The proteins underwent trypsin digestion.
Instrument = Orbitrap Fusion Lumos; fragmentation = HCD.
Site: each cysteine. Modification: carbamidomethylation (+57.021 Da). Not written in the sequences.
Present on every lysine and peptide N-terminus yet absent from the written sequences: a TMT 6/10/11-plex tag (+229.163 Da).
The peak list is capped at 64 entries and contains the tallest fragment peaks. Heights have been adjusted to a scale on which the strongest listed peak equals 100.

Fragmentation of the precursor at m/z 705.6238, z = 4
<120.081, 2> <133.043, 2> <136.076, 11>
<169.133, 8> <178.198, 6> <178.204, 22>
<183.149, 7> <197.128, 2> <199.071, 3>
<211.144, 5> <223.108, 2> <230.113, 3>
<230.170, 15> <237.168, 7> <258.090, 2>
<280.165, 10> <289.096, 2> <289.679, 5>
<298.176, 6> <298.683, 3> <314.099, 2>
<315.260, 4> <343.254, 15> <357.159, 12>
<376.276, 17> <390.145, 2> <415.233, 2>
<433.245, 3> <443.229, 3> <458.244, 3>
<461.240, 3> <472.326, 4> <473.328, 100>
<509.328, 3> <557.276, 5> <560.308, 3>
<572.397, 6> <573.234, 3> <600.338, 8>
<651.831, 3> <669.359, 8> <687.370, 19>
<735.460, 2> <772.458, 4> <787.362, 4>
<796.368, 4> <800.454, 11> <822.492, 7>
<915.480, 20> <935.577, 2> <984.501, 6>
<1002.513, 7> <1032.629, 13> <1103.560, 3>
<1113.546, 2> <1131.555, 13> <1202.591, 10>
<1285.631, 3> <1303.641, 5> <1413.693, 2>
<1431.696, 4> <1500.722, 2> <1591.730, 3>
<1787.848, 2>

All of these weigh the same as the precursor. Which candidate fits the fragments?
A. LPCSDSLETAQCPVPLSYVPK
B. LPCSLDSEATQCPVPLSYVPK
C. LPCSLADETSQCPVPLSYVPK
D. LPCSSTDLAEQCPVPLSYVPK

Chosen: B (LPCSLDSEATQCPVPLSYVPK). A count of matched b and y ions gives 17 for A, 20 for B, 16 for C and 16 for D.

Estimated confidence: very strong
Annotation:
y1 +K	376.276
y2 +P	473.328
y2++	237.168
y3 +V	572.397
y4 +Y	735.460
y5 +S	822.492
y6 +L	935.577
y7 +P	1032.629
b1 +L	343.254
b3 +PC	600.338
b4 +S	687.370
b5 +L	800.454
b6 +D	915.480
b7 +S	1002.513
b8 +E	1131.555
b9 +A	1202.591
b10 +T	1303.641
b11 +Q	1431.696
b12 +C	1591.730
b14 +PV	1787.848
b4-H2O	669.359
b7-H2O	984.501
b8-H2O	1113.546
b10-H2O	1285.631
b11-H2O	1413.693
a1	315.260
a5	772.458
a8	1103.560
internal-PV-CO	169.133
internal-PL-CO	183.149
internal-PV	197.128
internal-PL	211.144
internal-TQ	230.113
internal-PC	258.090
internal-PLS-H2O	280.165
internal-QC	289.096
internal-PLS	298.176
internal-CPV	357.159
internal-TQC	390.145
internal-PLSY	461.240
internal-PLSYV	560.308
internal-PCSLD	573.234
C(cam) immonium	133.043
Y immonium	136.076
tag ion	230.170